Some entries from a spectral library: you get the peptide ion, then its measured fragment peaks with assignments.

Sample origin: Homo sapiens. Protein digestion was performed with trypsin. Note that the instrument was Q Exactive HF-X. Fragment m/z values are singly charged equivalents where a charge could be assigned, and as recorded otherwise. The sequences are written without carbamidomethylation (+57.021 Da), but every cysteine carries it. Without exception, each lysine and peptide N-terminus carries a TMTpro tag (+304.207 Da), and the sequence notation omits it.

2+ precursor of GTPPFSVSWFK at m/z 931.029
120.081 [184] "Imm-F"
155.162 [137]
157.169 [139]
159.092 [141] "Imm-W"
230.170 [447]
233.180 [121]
305.214 [312] "tag ion"
332.161 [109] "int PFS"
342.181 [189] "int PPF"
362.236 [594] "b1+"
411.203 [142]
418.335 [103]
419.258 [275]
429.215 [283] "int PPFS"
435.289 [460] "a2+"
445.274 [126] "b2-H2O+"
446.330 [191]
451.321 [694] "y1+"
463.284 [999] "b2+"
500.288 [195]
510.272 [189]
528.282 [198] "int PPFSV"
597.303 [112]
598.390 [525] "y2+"
615.315 [168] "int PPFSVS"
773.400 [122]
776.463 [103] "a5+"
784.469 [288] "y3+"
804.459 [148] "b5+"
871.500 [474] "y4+"
891.492 [188] "b6+"
990.560 [121] "b7+"
1057.603 [139] "y6+"
1077.592 [143] "b8+"
1237.637 [125]
1243.655 [273]
1301.723 [118] "y8+"
1398.776 [519] "y9+"
1699.918 [126]
1704.930 [221]
ID confidence: 99%

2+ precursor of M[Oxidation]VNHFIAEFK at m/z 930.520
230.170 [352]
233.180 [115]
276.216 [118]
305.214 [246] "tag ion"
360.259 [136]
388.252 [295]
388.289 [104]
433.310 [224] "y1-H2O+"
451.320 [550] "y1+"
452.250 [260] "b1+"
487.321 [180] "b2-CH4SO+"
551.319 [95] "b2+"
598.389 [500] "y2+"
601.365 [365] "b3-CH4SO+"
665.363 [141] "b3+"
710.428 [307]
727.432 [316] "y3+"
738.423 [620] "b4-CH4SO+"
774.428 [86] "a4+"
798.469 [628] "y4+"
802.421 [247] "b4+"
857.496 [274]
885.492 [281] "b5-CH4SO+"
886.495 [318] "b5-CH4SO+ M+1"
911.553 [434] "y5+"
950.489 [111]
998.576 [529] "b6-CH4SO+"
1058.622 [429] "y6+"
1062.576 [103] "b6+"
1069.613 [226] "b7-CH4SO+"
1195.681 [200] "y7+"
1198.655 [325] "b8-CH4SO+"
1617.881 [119]
1622.893 [193]
1635.904 [791]
1640.918 [982]
1699.904 [88]
1704.893 [154]
1779.019 [182]
1797.042 [999]
ID confidence: 99%

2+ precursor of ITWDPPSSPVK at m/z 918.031
110.072 [28]
190.053 [54]
209.245 [36]
230.170 [186]
232.177 [31]
233.180 [34]
305.214 [181] "tag ion"
337.089 [96]
369.177 [34] "int PPSS"
388.288 [41]
390.304 [159] "a1+"
418.299 [374] "b1+"
433.274 [31]
451.320 [421] "y1+"
475.320 [29]
490.295 [29]
501.337 [32] "b2-H2O+"
519.347 [165] "b2+"
537.305 [45]
550.390 [83] "y2+"
565.298 [60] "int PPSSPV"
583.308 [25]
647.443 [393] "y3+"
677.432 [47] "a3+"
687.416 [26] "b3-H2O+"
705.426 [52] "b3+"
711.404 [42]
731.440 [30]
734.474 [116] "y4+"
786.448 [55]
820.454 [760] "b4+"
821.508 [87] "y5+"
855.477 [45]
859.490 [37]
860.493 [64]
861.493 [125]
997.602 [48] "y7-H2O+"
1015.612 [999] "y7+"
1673.930 [35]
1679.942 [109]
ID confidence: 99%

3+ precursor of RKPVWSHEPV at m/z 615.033
110.072 [519] "Imm-H"
118.087 [73] "y1+"
156.077 [110]
175.119 [81]
181.097 [49]
209.092 [78]
215.139 [999] "y2+"
225.098 [78] "int SH"
230.170 [127]
233.180 [47]
243.109 [49]
267.109 [55] "int HE"
305.214 [121] "tag ion"
323.225 [349]
354.141 [51] "int SHE"
388.288 [65]
418.298 [112]
451.320 [106]
814.980 [65] "b8++"
1061.747 [46]
1072.713 [52] "b4-NH3+"
1247.825 [75] "a5+"
1258.793 [47] "b5-NH3+"
1275.821 [92] "b5+"
1310.780 [241]
1314.792 [110]
1334.855 [97] "a6+"
1338.776 [104]
1342.796 [76]
1345.835 [72] "b6-NH3+"
1362.851 [171] "b6+"
1439.827 [135]
1444.836 [69]
1467.817 [159]
1471.918 [202] "a7+"
1473.831 [114]
1499.911 [166] "b7+"
1600.958 [123]
1681.950 [49]
1686.966 [70]
ID confidence: 99%